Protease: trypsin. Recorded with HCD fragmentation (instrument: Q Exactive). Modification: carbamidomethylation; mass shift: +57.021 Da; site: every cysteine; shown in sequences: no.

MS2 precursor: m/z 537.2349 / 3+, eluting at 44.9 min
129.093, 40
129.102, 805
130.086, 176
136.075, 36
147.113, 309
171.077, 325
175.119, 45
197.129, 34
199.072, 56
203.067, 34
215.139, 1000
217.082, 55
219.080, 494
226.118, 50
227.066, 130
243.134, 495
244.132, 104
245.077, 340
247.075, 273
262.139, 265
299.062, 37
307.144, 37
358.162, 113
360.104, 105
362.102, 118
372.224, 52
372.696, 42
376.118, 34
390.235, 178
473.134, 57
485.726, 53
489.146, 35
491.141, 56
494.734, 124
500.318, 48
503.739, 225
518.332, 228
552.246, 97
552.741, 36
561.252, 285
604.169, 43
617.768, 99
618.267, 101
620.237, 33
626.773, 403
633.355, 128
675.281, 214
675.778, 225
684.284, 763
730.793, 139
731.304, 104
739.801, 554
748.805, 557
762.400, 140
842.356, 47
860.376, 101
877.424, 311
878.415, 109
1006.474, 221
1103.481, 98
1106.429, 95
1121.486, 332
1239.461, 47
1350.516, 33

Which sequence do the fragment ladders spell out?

Charge 3+ and m/z 537.2349 put the neutral mass of the precursor at 1608.683 Da.

y ladder from the C-terminus, baseline water + proton = 19.018:
y1 147.113: +128.095 = K
y2 262.139: +115.026 = D
y3 390.235: +128.096 = K
y4 518.332: +128.097 = K
y5 633.355: +115.023 = D
y6 762.400: +129.045 = E
y7 877.424: +115.024 = D
y8 1006.474: +129.050 = E
y9 1121.486: +115.012 = D
MH+ minus the last y ion: 488.20 = unidentified residues

b series (read from the N-terminus; start 1.007, a proton):
b2 243.134: +242.127 = a gap that may be E + L/I, or K + N (this step gives no order)
b3 358.162: +115.028 = D

Between the cleavages of b 358.162 and y 1121.486, by the precursor mass: 131.05 = M

Putting the steps together: {242.127}DMDEDEDKKDK. This is not a full sequence.

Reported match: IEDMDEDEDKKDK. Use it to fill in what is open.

242.127: IE, 242.127 by calculation
Its calculated mass is 1608.682 Da, and the precursor gives 1608.683.

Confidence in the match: confident
Peak assignments:
- 129.10: y1-H2O
- 130.09: y1-NH3
- 147.11: y1
- 215.14: a2
- 217.08: int(ED-CO)
- 219.08: int(DM-CO)
- 227.07: int(ED-H2O)
- 243.13: b2
- 244.13: y2-H2O
- 245.08: int(ED)
- 247.08: int(DM)
- 262.14: y2
- 358.16: b3
- 360.10: int(DED)
- 362.10: int(DMD)
- 372.22: y3-H2O
- 372.70: y6-H2O^2+
- 376.12: int(EDM)
- 390.24: y3
- 489.15: int(DEDE)
- 491.14: int(EDMD)
- 494.73: y8-H2O^2+
- 500.32: y4-H2O
- 503.74: y8^2+
- 518.33: y4
- 552.25: y9-H2O^2+
- 552.74: y9-NH3^2+
- 561.25: y9^2+
- 617.77: y10-H2O^2+
- 618.27: y10-NH3^2+
- 626.77: y10^2+
- 633.36: y5
- 675.28: y11-H2O^2+
- 675.78: y11-NH3^2+
- 684.28: y11^2+
- 739.80: y12-H2O^2+
- 748.81: y12^2+
- 762.40: y6
- 877.42: y7
- 1006.47: y8
- 1103.48: y9-H2O
- 1121.49: y9